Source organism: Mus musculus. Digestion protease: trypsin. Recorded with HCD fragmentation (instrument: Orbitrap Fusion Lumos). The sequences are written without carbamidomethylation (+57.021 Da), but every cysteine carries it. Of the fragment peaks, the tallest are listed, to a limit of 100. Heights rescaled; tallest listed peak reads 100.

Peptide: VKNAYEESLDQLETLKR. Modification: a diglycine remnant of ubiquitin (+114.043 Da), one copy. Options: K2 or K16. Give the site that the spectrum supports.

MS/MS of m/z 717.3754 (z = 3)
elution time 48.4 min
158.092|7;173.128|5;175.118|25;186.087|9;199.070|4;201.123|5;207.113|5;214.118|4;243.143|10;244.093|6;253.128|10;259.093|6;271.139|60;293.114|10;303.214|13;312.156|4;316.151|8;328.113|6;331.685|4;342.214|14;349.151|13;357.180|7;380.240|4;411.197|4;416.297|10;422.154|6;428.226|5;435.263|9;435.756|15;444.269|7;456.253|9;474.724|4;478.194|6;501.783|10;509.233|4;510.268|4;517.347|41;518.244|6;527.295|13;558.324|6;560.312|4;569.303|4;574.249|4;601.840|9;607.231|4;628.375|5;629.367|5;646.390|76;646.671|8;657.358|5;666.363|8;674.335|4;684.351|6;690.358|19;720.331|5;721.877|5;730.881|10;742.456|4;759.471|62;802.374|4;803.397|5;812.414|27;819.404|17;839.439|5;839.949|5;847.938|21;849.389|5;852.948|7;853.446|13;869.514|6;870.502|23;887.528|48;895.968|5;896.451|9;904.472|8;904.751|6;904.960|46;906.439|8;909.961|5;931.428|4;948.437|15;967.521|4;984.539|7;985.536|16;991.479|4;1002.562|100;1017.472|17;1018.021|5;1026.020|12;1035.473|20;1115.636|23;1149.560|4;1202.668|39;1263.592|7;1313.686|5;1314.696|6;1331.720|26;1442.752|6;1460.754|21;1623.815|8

site: K2 | peptide: VK[+114.0429]NAYEESLDQLETLKR. K2, not K16, is consistent with y_5 at 646.390, y_6 at 759.471 and y_8 at 1002.562.

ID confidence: very strong, 99%
Identified fragments:
158.092,y_1-NH3
173.128,internal-SL-CO
175.118,y_1
186.087,internal-NA
201.123,internal-SL
244.093,internal-DQ
259.093,internal-EE
293.114,internal-YE
303.214,y_2
316.151,internal-SLD
342.214,b_2
349.151,internal-NAY
380.240,y_6++
416.297,y_3
422.154,internal-YEE
428.226,internal-K[+114.0429]NA
435.263,y_7-H2O++
435.756,y_7-NH3++
444.269,y_7++
456.253,b_3
474.724,b_7++
478.194,internal-NAYE
501.783,y_8++
509.233,b_8-H2O++
510.268,b_4-NH3
517.347,y_4
518.244,b_8++
527.295,b_4
558.324,y_9++
601.840,y_10++
628.375,y_5-H2O
629.367,y_5-NH3
646.390,y_5
657.358,y_11-H2O++
666.363,y_11++
684.351,y_16+++
690.358,b_5
721.877,y_12-H2O++
730.881,y_12++
742.456,y_6-NH3
759.471,y_6
802.374,b_6-NH3
803.397,y_13-H2O++
812.414,y_13++
819.404,b_6
847.938,y_14++
869.514,y_7-H2O
870.502,y_7-NH3
887.528,y_7
896.451,y_15-NH3++
904.960,y_15++
931.428,b_7-NH3
948.437,b_7
984.539,y_8-H2O
985.536,y_8-NH3
1002.562,y_8
1017.472,b_8-H2O
1026.020,y_16++
1035.473,b_8
1115.636,y_9
1202.668,y_10
1263.592,b_10
1313.686,y_11-H2O
1314.696,y_11-NH3
1331.720,y_11
1442.752,y_12-H2O
1460.754,y_12
1623.815,y_13